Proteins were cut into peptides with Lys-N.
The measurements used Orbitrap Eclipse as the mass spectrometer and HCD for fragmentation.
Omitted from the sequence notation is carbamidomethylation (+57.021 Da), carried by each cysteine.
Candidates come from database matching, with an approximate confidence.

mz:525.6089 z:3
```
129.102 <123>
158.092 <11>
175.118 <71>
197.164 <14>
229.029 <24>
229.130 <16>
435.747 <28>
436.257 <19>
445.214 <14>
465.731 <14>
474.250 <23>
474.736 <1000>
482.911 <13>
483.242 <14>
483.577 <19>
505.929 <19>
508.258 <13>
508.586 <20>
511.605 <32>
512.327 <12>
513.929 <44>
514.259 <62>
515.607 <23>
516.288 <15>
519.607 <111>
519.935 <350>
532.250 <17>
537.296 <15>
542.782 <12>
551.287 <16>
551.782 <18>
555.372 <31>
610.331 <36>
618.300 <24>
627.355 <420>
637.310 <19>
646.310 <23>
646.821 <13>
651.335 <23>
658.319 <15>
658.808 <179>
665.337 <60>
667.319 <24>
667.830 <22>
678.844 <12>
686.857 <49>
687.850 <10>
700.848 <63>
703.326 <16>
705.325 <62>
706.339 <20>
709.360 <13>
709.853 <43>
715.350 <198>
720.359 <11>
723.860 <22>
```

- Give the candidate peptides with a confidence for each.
  KLGGRDSRSGSPMAR 0.99

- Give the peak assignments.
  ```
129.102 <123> [unknown]
158.092 <11> [y1-17]
175.118 <71> [y1]
197.164 <14> [unknown]
229.029 <24> [unknown]
229.130 <16> [y2-17]
435.747 <28> [b8^2+]
436.257 <19> [unknown]
445.214 <14> [y13^3+]
465.731 <14> [y9-18^2+]
474.250 <23> [y4]
474.736 <1000> [y9^2+]
482.911 <13> [y14^3+]
483.242 <14> [y14^3+ isotope]
483.577 <19> [y14^3+ 2nd isotope]
505.929 <19> [unknown]
508.258 <13> [unknown]
508.586 <20> [unknown]
511.605 <32> [unknown]
512.327 <12> [b5]
513.929 <44> [unknown]
514.259 <62> [unknown]
515.607 <23> [unknown]
516.288 <15> [unknown]
519.607 <111> [prec-18^3+]
519.935 <350> [prec-17^3+]
532.250 <17> [y10^2+]
537.296 <15> [unknown]
542.782 <12> [b11-17^2+]
551.287 <16> [b11^2+]
551.782 <18> [unknown]
555.372 <31> [unknown]
610.331 <36> [b6-17]
618.300 <24> [y6]
627.355 <420> [b6]
637.310 <19> [unknown]
646.310 <23> [unknown]
646.821 <13> [unknown]
651.335 <23> [unknown]
658.319 <15> [y13-18^2+]
658.808 <179> [y13-17^2+]
665.337 <60> [b13^2+]
667.319 <24> [y13^2+]
667.830 <22> [unknown]
678.844 <12> [unknown]
686.857 <49> [unknown]
687.850 <10> [unknown]
700.848 <63> [b14^2+]
703.326 <16> [unknown]
705.325 <62> [y7]
706.339 <20> [unknown]
709.360 <13> [unknown]
709.853 <43> [unknown]
715.350 <198> [y14-17^2+]
720.359 <11> [unknown]
723.860 <22> [y14^2+]
```